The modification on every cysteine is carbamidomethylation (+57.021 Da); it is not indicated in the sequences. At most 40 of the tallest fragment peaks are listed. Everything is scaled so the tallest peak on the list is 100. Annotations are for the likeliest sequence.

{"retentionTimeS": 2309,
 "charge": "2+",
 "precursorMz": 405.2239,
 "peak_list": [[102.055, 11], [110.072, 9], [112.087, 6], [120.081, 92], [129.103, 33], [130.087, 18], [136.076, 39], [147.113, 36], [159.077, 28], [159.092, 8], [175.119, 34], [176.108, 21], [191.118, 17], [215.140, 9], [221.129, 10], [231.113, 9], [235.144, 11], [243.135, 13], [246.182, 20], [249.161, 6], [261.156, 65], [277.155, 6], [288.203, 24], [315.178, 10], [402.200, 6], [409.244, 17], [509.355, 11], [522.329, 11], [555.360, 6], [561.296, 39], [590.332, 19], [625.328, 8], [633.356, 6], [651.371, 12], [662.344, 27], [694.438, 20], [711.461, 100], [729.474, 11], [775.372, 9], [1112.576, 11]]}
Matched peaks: 147.113 = y1 +K, 246.182 = y2 +V, 409.244 = y3 +Y, 522.329 = y4 +I, 651.371 = y5 +E, 159.077 = b2 +SA, 129.103 = y1-H2O, 130.087 = y1-NH3, 633.356 = y5-H2O, 102.055 = imm E, 136.076 = imm Y
Leading candidate: SAEIYVK
Confidence in the match: high
Modifications: none
Molecular formula: C37H60N8O12
Calculated monoisotopic mass: 808.4331 Da
Precursor mass error: +0.2 ppm
Backbone bonds with an ion: 5 of 6
Source protein: Endoplasmic reticulum resident protein 29 (g.26488, A0A1B6EPV7)
Location: 189-195
Neutral mass: 808.433 Da
Residues whose order the peaks leave open: S1-A2

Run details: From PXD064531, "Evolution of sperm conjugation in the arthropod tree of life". Spermatostyles microdissected from seminal vesicles, sperm removed, solubilised in Laemmli buffer, separated by SDS-PAGE into 4 slices, in-gel trypsin digestion; nanoLC C18 90 min gradient on Orbitrap Fusion Lumos, data-dependent top-20 CID MS/MS. Sample details: organism: Cuerna striata; material: spermatostyles (pooled from several males); extract: SDS-PAGE gel slice, in-gel tryptic digest; fraction: gel slice 3. Enzyme used for proteolysis: trypsin. Instrument: Orbitrap Fusion Lumos.